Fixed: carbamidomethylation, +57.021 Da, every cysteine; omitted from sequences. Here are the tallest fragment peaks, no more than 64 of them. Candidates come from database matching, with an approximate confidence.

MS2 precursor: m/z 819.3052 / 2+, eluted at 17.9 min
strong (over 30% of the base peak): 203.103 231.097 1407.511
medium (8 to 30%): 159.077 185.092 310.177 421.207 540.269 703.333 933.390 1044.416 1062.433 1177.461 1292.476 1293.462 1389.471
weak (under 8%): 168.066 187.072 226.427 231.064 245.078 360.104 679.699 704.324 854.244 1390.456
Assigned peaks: y_2 +YK at 310.18, y_4 +TE at 540.27, y_5 +Y at 703.33, y_7 +DD at 933.39, y_8 +E at 1062.43, y_9 +D at 1177.46, y_10 +D at 1292.48, y_11 +D at 1407.51, b_2 +TE at 231.10, y_3-H2O at 421.21, y_8-H2O at 1044.42, a_2 at 203.10, internal DD at 231.06, internal ED at 245.08, internal EDD at 360.10
Proposed sequence: TEDDDEDDYTEYK (confident)
Elemental formula: C67H92N14O34
Theoretical neutral mass: 1636.5900 Da
Error: +3.5 ppm
Intensity explained: 80%
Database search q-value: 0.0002
Measured neutral mass: 1636.596 Da
Residues the ladder does not order: T1-E2, T10-E11, Y12-K13

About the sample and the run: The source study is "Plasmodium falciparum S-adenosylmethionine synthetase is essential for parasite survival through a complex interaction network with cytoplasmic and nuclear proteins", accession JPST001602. Peptides were produced with trypsin as the protease. The data were collected using HCD fragmentation.